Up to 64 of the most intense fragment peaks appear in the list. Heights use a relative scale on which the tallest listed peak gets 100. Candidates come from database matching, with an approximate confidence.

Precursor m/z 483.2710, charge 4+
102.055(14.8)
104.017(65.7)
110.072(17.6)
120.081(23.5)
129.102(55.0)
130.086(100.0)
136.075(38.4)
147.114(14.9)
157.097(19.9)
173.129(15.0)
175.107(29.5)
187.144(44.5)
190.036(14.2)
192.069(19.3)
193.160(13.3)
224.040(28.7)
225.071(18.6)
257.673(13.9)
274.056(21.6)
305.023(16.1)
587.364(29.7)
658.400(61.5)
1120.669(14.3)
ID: TTAEKDEALSLIANGLRK (low)
Explained peaks:
102.055(14.8) [immonium E]
104.017(65.7) [unknown]
110.072(17.6) [unknown]
120.081(23.5) [unknown]
129.102(55.0) [y1-H2O]
130.086(100.0) [y1-NH3]
136.075(38.4) [unknown]
147.114(14.9) [y1]
157.097(19.9) [unknown]
173.129(15.0) [unknown]
175.107(29.5) [a2]
187.144(44.5) [unknown]
190.036(14.2) [unknown]
192.069(19.3) [unknown]
193.160(13.3) [unknown]
224.040(28.7) [unknown]
225.071(18.6) [unknown]
257.673(13.9) [unknown]
274.056(21.6) [unknown]
305.023(16.1) [unknown]
587.364(29.7) [y5]
658.400(61.5) [y6]
1120.669(14.3) [unknown]

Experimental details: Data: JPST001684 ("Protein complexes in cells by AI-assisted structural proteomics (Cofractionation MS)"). Species sampled: Bacillus subtilis subsp. subtilis str. 168. Conditions of this sample: strain: 168. The protease here was trypsin. Which instrument? Q Exactive.